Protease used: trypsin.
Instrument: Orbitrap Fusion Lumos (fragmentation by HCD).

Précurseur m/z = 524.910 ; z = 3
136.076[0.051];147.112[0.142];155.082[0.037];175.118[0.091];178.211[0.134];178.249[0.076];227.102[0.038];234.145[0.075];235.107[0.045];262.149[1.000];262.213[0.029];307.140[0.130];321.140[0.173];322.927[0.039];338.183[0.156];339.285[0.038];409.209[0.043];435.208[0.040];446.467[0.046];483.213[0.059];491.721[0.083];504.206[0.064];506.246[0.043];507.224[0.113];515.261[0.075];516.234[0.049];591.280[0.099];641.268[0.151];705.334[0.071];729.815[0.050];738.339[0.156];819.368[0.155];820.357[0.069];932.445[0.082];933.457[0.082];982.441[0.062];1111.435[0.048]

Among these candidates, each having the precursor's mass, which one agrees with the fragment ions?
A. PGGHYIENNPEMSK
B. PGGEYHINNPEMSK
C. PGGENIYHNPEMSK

B, sequence PGGEYHINNPEMSK. The b and y ion matches total 9 for A, 13 for B and 8 for C.

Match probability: 0.99
Assigned peaks: 147.112 [y1], 234.145 [y2], 591.280 [y5], 705.334 [y6], 819.368 [y7], 932.445 [y8], 738.339 [y13²⁺], 155.082 [b2], 504.206 [b5], 641.268 [b6], 321.140 [b6²⁺], 982.441 [b9], 491.721 [b9²⁺], 729.815 [y13-NH3²⁺], 483.213 [b9-NH3²⁺], 136.076 [Y immonium]